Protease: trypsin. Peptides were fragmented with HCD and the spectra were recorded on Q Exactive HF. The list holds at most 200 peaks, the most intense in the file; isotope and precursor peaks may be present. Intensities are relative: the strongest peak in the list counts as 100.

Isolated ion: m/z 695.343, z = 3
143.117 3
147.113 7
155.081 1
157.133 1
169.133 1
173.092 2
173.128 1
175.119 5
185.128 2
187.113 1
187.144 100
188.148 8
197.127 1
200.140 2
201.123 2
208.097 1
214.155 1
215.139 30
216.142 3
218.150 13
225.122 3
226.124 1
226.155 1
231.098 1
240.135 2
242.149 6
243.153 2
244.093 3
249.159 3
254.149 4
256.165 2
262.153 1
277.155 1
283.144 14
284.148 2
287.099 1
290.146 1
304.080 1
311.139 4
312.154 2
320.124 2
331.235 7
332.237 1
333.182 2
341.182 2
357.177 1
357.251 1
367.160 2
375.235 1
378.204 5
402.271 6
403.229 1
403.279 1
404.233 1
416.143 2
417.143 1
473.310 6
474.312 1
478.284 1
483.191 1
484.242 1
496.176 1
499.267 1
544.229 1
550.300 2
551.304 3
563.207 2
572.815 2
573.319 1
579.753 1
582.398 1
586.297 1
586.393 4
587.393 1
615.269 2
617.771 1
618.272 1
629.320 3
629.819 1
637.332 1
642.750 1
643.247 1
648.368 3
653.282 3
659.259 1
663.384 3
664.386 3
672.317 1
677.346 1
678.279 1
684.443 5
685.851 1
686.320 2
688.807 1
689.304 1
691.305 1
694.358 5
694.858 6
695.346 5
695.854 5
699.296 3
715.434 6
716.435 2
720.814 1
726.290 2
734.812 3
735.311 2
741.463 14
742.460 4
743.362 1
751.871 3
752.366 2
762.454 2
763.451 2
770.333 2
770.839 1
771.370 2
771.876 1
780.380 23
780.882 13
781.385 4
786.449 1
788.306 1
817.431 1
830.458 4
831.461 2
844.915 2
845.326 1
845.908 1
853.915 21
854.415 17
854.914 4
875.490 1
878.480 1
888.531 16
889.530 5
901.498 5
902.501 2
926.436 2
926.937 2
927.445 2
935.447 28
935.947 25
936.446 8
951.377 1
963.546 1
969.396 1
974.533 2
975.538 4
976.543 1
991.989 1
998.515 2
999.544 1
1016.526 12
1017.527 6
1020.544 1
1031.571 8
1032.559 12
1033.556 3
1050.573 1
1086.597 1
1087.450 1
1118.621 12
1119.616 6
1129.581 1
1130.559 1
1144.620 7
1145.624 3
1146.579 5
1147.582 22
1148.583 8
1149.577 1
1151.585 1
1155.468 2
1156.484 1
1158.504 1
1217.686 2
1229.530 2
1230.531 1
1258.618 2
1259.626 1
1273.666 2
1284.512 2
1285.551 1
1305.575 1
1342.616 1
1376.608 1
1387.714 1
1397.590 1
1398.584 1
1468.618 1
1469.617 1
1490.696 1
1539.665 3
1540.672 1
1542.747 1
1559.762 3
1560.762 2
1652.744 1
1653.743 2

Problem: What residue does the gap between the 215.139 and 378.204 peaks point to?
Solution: Difference 163.065, in line with tyrosine (Y) (residue mass 163.063).

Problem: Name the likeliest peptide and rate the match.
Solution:
1. TLYFGDNEKDADELAALAK, 99%

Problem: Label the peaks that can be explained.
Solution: 147.11 (y1), 157.13 (int(LA-CO)), 185.13 (int(LA)), 187.14 (a2), 188.15 (a2 iso1), 197.13 (b2-H2O), 200.14 (y2-H2O), 201.12 (y2-NH3), 215.14 (b2), 216.14 (b2 iso1), 218.15 (y2), 244.09 (int(NE)), 249.16 (int(LY-CO)), 256.17 (int(LAA)), 277.16 (int(LY)), 283.14 (int(YF-CO)), 284.15 (int(YF-CO) iso1), 287.10 (int(GDN)), 311.14 (int(YF)), 320.12 (int(FGD)), 331.24 (y3), 332.24 (y3 iso1), 378.20 (b3), 402.27 (y4), 403.28 (y4 iso1), 416.14 (int(GDNE)), 417.14 (int(GDNE) iso1), 473.31 (y5), 474.31 (y5 iso1), 483.19 (int(YFGD)), 572.82 (y11++), 573.32 (y11++ iso1), 586.39 (y6), 587.39 (y6 iso1), 637.33 (y12++), 695.35 (precursor+++), 715.43 (y7), 716.44 (y7 iso1), 743.36 (y14-NH3++), 751.87 (y14++), 752.37 (y14++ iso1), 771.37 (y15-H2O++), 771.88 (y15-H2O++ iso1), 780.38 (y15++), 780.88 (y15++ iso1), 781.39 (y15++ iso2), 830.46 (y8), 831.46 (y8 iso1), 844.92 (y16-H2O++), 853.92 (y16++), 854.42 (y16++ iso1), 854.91 (y16++ iso2), 901.50 (y9), 902.50 (y9 iso1), 926.44 (y17-H2O++), 926.94 (y17-H2O++ iso1), 927.45 (y17-H2O++ iso2), 935.45 (y17++), 935.95 (y17++ iso1), 936.45 (y17++ iso2), 991.99 (y18++), 998.52 (y10-H2O), 1016.53 (y10), 1017.53 (y10 iso1), 1144.62 (y11), 1145.62 (y11 iso1), 1273.67 (y12), 1387.71 (y13), 1559.76 (y15), 1560.76 (y15 iso1)

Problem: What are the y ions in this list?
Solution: y1, y2, y3, y4, y5, y6, y7, y8, y9, y10, y11, y12, y13, y14, y15, y16, y17 and y18.